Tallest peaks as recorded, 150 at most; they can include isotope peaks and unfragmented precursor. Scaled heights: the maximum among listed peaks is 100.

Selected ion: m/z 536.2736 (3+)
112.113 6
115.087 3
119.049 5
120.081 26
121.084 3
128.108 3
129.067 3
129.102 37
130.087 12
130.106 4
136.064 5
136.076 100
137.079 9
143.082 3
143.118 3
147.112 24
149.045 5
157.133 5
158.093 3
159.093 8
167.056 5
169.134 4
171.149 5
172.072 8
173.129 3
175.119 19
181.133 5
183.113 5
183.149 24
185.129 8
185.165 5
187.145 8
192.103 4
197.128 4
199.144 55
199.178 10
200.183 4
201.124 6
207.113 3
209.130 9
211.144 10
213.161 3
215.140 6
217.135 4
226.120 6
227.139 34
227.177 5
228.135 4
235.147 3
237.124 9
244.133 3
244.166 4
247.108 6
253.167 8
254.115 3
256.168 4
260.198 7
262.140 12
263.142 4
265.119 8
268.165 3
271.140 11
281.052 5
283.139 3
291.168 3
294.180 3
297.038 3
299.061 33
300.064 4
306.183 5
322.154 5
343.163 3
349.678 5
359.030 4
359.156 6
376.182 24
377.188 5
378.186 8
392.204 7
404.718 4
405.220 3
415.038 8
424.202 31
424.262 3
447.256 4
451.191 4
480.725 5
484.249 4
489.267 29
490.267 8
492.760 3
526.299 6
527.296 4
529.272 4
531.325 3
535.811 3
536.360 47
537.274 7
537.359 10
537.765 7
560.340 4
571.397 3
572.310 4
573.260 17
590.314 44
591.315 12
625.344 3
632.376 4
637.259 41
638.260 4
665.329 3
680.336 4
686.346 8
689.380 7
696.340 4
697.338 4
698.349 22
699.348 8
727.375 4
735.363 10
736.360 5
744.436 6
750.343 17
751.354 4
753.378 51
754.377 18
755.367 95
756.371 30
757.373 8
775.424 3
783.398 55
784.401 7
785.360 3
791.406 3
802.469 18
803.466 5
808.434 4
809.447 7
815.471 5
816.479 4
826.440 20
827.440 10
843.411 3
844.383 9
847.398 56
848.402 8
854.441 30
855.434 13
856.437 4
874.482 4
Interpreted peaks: 112.113 [a1]; 129.102 [y1-H2O]; 130.087 [y1-NH3]; 130.106 [y1-H2O isotope]; 136.076 [imm(Y)]; 137.079 [imm(Y) isotope]; 147.112 [y1]; 244.133 [y2-H2O]; 262.140 [y2]; 263.142 [y2 isotope]; 343.163 [int LND]; 349.678 [b6^2+]; 359.156 [y3-NH3]; 376.182 [y3]; 377.188 [y3 isotope]; 378.186 [b7^2+]; 489.267 [y4]; 490.267 [y4 isotope]; 526.299 [b4]; 572.310 [y5-H2O]; 590.314 [y5]; 591.315 [y5 isotope]; 680.336 [b6-H2O]; 698.349 [b6]; 699.348 [b6 isotope]; 727.375 [a7]; 735.363 [y6-H2O]; 736.360 [y6-H2O isotope]; 753.378 [y6]; 754.377 [y6 isotope]; 755.367 [b7]; 756.371 [b7 isotope]; 757.373 [b7 2nd isotope]; 826.440 [a8]; 827.440 [a8 isotope]; 854.441 [b8]
Candidate peptides:
1) (+26)-LRTEGDGVYTLNDK	40%
Measured neutral mass: 1605.799 Da

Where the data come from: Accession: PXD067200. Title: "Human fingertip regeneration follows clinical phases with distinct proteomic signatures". Taxon: Homo sapiens. Conditions of this sample: material: wound fluid; clinical group: fingertip amputation wound; treatment: silicone finger cap. Proteins were subjected to digestion with trypsin. The spectra were recorded on Q Exactive HF.